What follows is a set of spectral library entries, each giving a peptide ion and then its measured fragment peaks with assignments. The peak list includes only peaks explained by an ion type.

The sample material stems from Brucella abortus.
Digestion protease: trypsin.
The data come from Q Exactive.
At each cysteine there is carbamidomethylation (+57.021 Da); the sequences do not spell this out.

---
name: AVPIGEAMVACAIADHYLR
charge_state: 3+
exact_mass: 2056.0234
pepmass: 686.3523
data:
- [133.04, 12, "Imm-C(cam)"]
- [136.08, 8, "Imm-Y"]
- [143.12, 51, "a2"]
- [171.11, 7, "b2"]
- [175.12, 11, "y1"]
- [258.11, 34, "int GEA"]
- [268.17, 12, "b3"]
- [389.15, 7, "int GEAM"]
- [468.24, 23, "int PIGEA"]
- [588.32, 72, "y4"]
- [595.29, 12, "y10²⁺"]
- [599.29, 32, "int PIGEAM"]
- [644.83, 9, "y11²⁺"]
- [703.35, 35, "y5"]
- [710.35, 11, "y12²⁺"]
- [774.39, 77, "y6"]
- [838.91, 40, "y15²⁺"]
- [839.40, 47, "y15²⁺ M+1"]
- [887.48, 49, "y7"]
- [895.44, 7, "y16²⁺"]
- [943.96, 9, "y17²⁺"]
- [958.51, 54, "y8"]
- [1118.54, 63, "y9"]
- [1189.58, 100, "y10"]
- [1288.64, 37, "y11"]
Estimated probability: 99%

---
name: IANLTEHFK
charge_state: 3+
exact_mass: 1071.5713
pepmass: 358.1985
data:
- [120.08, 19, "Imm-F"]
- [129.10, 51, "y1-H2O"]
- [130.09, 14, "y1-NH3"]
- [147.11, 19, "y1"]
- [157.13, 34, "a2"]
- [185.13, 14, "b2"]
- [282.15, 5, "b3-NH3"]
- [294.18, 38, "y2"]
- [299.17, 13, "b3"]
- [368.16, 32, "int TEH"]
- [414.18, 5, "int EHF"]
- [431.24, 47, "y3"]
- [436.22, 7, "y7-NH3²⁺"]
- [481.24, 18, "int LTEH"]
- [542.28, 13, "y4-H2O"]
- [560.29, 35, "y4"]
- [661.33, 100, "y5"]
- [774.41, 51, "y6"]
- [888.45, 6, "y7"]
Estimated probability: 99%

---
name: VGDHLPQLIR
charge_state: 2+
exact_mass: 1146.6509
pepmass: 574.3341
data:
- [129.10, 3, "a2"]
- [157.10, 1, "b2"]
- [175.12, 12, "y1"]
- [223.16, 7, "int HL-CO"]
- [225.10, 3, "int DH-CO"]
- [226.12, 1, "int PQ"]
- [251.15, 6, "int HL"]
- [253.09, 5, "int DH"]
- [271.18, 1, "y2-NH3"]
- [288.20, 1, "y2"]
- [310.11, 7, "int GDH"]
- [339.20, 3, "int LPQ"]
- [366.18, 3, "int DHL"]
- [381.19, 13, "a4"]
- [391.18, 1, "b4-H2O"]
- [409.18, 15, "b4"]
- [423.20, 5, "int GDHL"]
- [438.78, 6, "y7²⁺"]
- [476.26, 2, "int HLPQ"]
- [494.27, 15, "a5"]
- [496.29, 1, "y8²⁺"]
- [504.26, 1, "b5-H2O"]
- [522.27, 17, "b5"]
- [524.80, 6, "y9²⁺"]
- [529.35, 3, "y4"]
- [609.37, 3, "y5-NH3"]
- [626.40, 100, "y5"]
- [739.48, 21, "y6"]
- [747.37, 1, "b7"]
- [860.46, 1, "b8"]
- [876.54, 4, "y7"]
- [991.58, 1, "y8"]
Estimated probability: 99%

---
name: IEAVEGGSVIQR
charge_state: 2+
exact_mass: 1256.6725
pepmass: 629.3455
data:
- [143.12, 13, "int AV-CO"]
- [171.11, 8, "int AV"]
- [175.12, 10, "y1"]
- [201.09, 5, "int EA"]
- [215.14, 41, "a2"]
- [229.12, 4, "int VE"]
- [243.14, 73, "b2"]
- [282.15, 2, "int EAV-H2O"]
- [300.16, 7, "int EAV"]
- [303.18, 8, "y2"]
- [314.17, 54, "b3"]
- [416.26, 8, "y3"]
- [429.20, 2, "int EAVE"]
- [515.33, 3, "y4"]
- [602.36, 5, "y5"]
- [659.39, 12, "y6"]
- [716.41, 80, "y7"]
- [827.44, 11, "y8-H2O"]
- [845.45, 100, "y8"]
- [944.52, 36, "y9"]
- [1015.55, 73, "y10"]
- [1144.60, 11, "y11"]
Estimated probability: 99%

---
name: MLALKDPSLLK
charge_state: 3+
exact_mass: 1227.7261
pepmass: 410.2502
data:
- [129.10, 85, "y1-H2O"]
- [130.09, 15, "y1-NH3"]
- [147.11, 15, "y1"]
- [217.14, 100, "a2"]
- [260.20, 15, "y2"]
- [298.18, 11, "int PSL"]
- [557.37, 97, "y5"]
- [672.39, 35, "y6"]
- [800.48, 12, "y7"]
Estimated probability: 99%